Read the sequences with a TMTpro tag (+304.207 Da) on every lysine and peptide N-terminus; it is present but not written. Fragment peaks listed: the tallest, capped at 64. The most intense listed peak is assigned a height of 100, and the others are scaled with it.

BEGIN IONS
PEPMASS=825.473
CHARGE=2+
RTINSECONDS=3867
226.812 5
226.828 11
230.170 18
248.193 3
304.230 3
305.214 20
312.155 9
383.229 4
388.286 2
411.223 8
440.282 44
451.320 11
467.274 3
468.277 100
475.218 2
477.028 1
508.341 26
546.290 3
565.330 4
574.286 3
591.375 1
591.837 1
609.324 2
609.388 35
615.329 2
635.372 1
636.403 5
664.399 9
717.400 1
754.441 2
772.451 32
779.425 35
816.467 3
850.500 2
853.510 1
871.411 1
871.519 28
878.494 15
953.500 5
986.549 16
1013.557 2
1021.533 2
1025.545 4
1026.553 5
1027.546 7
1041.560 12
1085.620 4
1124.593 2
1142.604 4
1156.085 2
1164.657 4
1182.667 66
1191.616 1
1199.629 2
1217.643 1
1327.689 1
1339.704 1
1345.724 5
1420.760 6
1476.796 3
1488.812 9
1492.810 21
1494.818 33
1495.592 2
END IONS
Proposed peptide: YPVDVYTGK, confident
Cleavages seen: 8 of 8
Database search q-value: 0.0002
Assigned peaks: cleaved tag 305.214, internal PVD 312.155, internal PVDV 411.223, a1 440.282, y1 451.320, b1 468.277, y2 508.341, b2 565.330, internal PVDVY 574.286, y3-H2O 591.375, y8++ 591.837, y3 609.388, a3 636.403, b3 664.399, y4-H2O 754.441, y4 772.451, b4 779.425, precursor-H2O++ 816.467, a5 850.500, y5-H2O 853.510, y5 871.519, b5 878.494, y6 986.549, a6 1013.557, b6 1041.560, y7 1085.620, b7-H2O 1124.593, b7 1142.604, y8-H2O 1164.657, y8 1182.667, b8 1199.629

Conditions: Protease: trypsin. Acquisition instrument: Orbitrap Fusion Lumos.